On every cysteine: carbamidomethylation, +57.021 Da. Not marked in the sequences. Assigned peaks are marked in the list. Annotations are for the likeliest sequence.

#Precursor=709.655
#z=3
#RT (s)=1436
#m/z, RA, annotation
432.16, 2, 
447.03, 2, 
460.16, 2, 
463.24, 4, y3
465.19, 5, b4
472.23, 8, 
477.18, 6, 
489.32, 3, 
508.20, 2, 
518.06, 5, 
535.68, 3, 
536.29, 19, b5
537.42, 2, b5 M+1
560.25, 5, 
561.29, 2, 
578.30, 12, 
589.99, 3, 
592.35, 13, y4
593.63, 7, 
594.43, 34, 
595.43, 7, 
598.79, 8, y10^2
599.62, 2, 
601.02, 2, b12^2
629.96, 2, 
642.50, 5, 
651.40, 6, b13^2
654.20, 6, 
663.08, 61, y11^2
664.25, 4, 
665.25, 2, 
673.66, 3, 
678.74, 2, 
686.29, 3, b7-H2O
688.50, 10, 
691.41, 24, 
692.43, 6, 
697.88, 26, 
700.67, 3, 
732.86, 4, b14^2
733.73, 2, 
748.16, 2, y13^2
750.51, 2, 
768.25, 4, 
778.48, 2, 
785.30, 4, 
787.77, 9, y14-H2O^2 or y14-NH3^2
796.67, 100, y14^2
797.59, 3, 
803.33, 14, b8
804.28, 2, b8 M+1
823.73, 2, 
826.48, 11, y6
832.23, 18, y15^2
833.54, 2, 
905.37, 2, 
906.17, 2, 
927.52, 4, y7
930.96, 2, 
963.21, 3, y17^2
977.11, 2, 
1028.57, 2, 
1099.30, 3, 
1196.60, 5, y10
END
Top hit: SDDM[Oxidation]APAVKPATTYAECQR - 99%
PTMs: oxidation on M4; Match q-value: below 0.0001; Measured neutral mass: 2125.943 Da; Residues whose order the peaks leave open: S1-D2, D3-M4, A7-V8, P10-T12, C17-R19

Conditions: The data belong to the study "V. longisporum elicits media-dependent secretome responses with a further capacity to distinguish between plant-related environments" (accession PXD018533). The origin of the sample is Verticillium longisporum. Recorded for this sample: strain: Vl43; material: culture supernatant (exoproteome); medium: simulated xylem medium; time: 4 days in test medium after 4 days pre-culture. Proteins were digested with trypsin. Peptides were fragmented with CID and the spectra were recorded on LTQ Orbitrap Velos. Fragment tolerance: 0.5 m/z.